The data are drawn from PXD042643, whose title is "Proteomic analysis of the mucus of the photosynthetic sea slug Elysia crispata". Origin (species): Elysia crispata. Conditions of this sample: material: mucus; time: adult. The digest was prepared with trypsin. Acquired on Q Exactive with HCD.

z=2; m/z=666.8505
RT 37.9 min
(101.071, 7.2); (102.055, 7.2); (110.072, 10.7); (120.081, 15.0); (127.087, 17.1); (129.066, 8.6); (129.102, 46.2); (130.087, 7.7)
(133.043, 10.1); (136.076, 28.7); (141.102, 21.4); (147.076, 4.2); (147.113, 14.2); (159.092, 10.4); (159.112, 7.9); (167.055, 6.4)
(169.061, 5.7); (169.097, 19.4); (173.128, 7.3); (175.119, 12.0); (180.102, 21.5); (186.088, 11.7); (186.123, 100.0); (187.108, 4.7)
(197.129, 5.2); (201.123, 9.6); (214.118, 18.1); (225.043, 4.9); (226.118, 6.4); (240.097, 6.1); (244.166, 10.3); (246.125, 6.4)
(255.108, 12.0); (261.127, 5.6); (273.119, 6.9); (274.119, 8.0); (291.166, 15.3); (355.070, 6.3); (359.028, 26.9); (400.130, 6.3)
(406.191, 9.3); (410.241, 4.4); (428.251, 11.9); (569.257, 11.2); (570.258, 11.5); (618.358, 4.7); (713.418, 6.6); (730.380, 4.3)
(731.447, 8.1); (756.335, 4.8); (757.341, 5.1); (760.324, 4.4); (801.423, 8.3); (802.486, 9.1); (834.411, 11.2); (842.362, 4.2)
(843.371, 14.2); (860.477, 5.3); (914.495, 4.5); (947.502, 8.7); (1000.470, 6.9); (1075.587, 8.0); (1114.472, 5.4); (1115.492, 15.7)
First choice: GQSIIGLQMGSNK
Reliability: highly likely
Modified residues: none
Chemical formula: C55H97N17O19S
Intensity explained: 18%
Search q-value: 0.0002
Protein match: Transgelin (RRG08_061900, A0AAE1CII4)
Organism: Elysia crispata
Residues the ladder does not order: G1-Q2, G6-N12
Fragment assignments: Q immonium 101.071, y1-18 129.102, y1-17 130.087, y1 147.113, b2-17 169.061, b2 186.088, b3-18 255.108, b3 273.119, y8 834.411, y9 947.502